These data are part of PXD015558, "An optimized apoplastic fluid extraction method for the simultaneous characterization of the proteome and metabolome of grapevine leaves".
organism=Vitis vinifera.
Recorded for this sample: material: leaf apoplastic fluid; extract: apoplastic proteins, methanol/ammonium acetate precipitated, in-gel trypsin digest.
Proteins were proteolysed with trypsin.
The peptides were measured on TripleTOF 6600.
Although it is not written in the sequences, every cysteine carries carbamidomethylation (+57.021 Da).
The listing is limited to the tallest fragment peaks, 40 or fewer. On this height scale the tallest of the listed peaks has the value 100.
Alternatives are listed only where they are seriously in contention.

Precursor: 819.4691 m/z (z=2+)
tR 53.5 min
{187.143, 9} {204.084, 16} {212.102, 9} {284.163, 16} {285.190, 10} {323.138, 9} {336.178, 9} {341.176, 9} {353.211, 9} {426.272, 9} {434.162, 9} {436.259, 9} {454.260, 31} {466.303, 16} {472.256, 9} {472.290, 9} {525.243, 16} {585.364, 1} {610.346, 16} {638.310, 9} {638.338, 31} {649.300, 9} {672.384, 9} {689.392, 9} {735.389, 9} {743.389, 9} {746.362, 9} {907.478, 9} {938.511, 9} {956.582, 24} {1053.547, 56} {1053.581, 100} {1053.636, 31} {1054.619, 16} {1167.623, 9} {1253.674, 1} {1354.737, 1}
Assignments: 689.392 (y_6); 746.362 (y_7 +G); 1053.581 (y_10 +PPL); 1253.674 (y_12 +SL); 1354.737 (y_13 +T); 472.290 (b_5); 585.364 (b_6 +L); 938.511 (y_9-H2O); 454.260 (b_5-H2O); 525.243 (int. PPLGC); 638.338 (int. PPLGCL)
Sequence: IGLTSLPPLGCLPATK (prob. 90%)
Mods: only the fixed ones | Mass error: +0.9 ppm | Share of listed intensity explained: 38% | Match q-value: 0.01 | Stretches of unproven order: I1-L3, P7-L9, C11-K16